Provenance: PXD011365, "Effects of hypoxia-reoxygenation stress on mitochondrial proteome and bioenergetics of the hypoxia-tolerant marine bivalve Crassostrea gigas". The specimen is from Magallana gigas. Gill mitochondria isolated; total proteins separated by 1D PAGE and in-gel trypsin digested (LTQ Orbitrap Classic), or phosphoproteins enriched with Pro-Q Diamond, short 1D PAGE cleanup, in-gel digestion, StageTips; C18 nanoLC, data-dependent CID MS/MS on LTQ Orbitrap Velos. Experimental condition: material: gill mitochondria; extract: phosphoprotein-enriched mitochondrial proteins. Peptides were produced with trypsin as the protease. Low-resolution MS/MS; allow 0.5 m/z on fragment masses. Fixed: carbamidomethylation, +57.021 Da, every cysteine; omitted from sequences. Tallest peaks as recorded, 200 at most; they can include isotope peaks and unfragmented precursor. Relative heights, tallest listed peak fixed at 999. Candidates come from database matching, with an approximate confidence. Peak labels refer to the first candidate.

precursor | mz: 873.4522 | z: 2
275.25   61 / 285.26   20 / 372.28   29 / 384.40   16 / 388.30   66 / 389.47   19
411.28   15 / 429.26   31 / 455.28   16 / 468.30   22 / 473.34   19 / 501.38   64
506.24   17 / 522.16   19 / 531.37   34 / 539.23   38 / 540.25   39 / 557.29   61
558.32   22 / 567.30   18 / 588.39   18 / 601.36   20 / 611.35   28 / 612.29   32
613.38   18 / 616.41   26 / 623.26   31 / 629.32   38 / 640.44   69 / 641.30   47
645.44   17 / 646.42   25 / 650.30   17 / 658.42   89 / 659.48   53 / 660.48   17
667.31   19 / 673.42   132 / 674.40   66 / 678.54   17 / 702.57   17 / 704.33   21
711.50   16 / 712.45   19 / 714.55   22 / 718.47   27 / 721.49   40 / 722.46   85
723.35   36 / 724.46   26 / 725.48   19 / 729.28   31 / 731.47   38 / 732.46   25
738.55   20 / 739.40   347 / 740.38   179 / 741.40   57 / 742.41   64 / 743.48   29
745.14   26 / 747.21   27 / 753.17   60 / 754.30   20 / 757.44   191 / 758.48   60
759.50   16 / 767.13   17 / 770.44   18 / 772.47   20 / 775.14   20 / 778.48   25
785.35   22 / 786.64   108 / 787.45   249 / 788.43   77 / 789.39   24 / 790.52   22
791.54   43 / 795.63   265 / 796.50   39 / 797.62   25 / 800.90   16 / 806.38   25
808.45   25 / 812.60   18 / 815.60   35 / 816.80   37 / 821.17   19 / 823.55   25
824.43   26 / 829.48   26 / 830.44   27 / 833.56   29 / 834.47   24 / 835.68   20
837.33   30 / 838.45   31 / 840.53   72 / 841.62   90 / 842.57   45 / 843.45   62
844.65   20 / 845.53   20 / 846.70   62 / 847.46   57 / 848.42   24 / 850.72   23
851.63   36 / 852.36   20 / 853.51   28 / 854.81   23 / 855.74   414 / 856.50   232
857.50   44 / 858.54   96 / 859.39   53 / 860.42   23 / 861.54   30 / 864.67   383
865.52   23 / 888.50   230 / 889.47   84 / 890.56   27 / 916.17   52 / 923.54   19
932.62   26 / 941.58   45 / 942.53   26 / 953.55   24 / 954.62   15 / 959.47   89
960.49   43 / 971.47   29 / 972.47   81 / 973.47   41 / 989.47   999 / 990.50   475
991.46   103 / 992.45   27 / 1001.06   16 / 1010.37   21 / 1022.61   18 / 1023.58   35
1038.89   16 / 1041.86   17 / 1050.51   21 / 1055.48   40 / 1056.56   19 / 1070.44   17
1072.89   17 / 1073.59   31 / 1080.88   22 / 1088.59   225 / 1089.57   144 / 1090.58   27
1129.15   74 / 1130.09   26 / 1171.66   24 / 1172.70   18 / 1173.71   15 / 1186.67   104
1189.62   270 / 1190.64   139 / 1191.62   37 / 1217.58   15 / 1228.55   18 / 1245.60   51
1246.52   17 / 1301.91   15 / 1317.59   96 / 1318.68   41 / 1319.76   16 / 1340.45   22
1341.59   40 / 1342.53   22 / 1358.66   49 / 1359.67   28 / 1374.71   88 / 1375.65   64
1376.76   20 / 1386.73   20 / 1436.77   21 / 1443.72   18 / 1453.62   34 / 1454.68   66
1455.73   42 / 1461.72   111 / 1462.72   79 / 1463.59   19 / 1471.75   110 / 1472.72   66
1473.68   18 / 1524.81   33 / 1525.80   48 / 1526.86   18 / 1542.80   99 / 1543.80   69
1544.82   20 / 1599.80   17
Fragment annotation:
y3 +AGK 275.25
y4 +L 388.30
y5 +L 501.38
y6 +D 616.41
y7 +G 673.42
y8 +N 787.45
y9 +T 888.50
y10 +T 989.47
y11 +V 1088.59
y12 +T 1189.62
y13 +Q 1317.59
y14 +G 1374.71
y15 +S 1461.72
y16++ +Q 795.63
b3 +GVQ 285.26
b4 +S 372.28
b5 +G 429.26
b6 +Q 557.29
b7 +T 658.42
b8 +V 757.44
b9 +T 858.54
b10 +T 959.47
b11 +N 1073.59
b13 +GD 1245.60
b14 +L 1358.66
b15 +L 1471.75
b16 +A 1542.80
y10-NH3 972.47
y12-H2O 1171.66
y15-H2O++ 722.46
y16-H2O++ 786.64
b6-H2O 539.23
b6-NH3 540.25
b8-H2O 739.40
b9-H2O 840.53
b10-H2O 941.58
b15-NH3 1454.68
b16-H2O 1524.81
b16-NH3 1525.80
p-H2O++ 864.67
y4 M+1 389.47
b6 M+1 558.32
y7 M+1 674.40
b8 M+1 758.48
y8 M+1 788.43
b9 M+1 859.39
y9 M+1 889.47
b10 M+1 960.49
y10-NH3 M+1 973.47
y10 M+1 990.50
y11 M+1 1089.57
y12 M+1 1190.64
b13 M+1 1246.52
y13 M+1 1318.68
b14 M+1 1359.67
y14 M+1 1375.65
b15-NH3 M+1 1455.73
y15 M+1 1462.72
b15 M+1 1472.72
b16-NH3 M+1 1526.86
b16 M+1 1543.80
ID: GVQSGQTVTTNGDLLAGK, probability 99%
Calculated monoisotopic mass: 1744.8955 Da
Bonds covered: 15 of 17
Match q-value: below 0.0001
Precursor neutral mass: 1744.890 Da
Order not shown by the fragments: G1-V2, G17-K18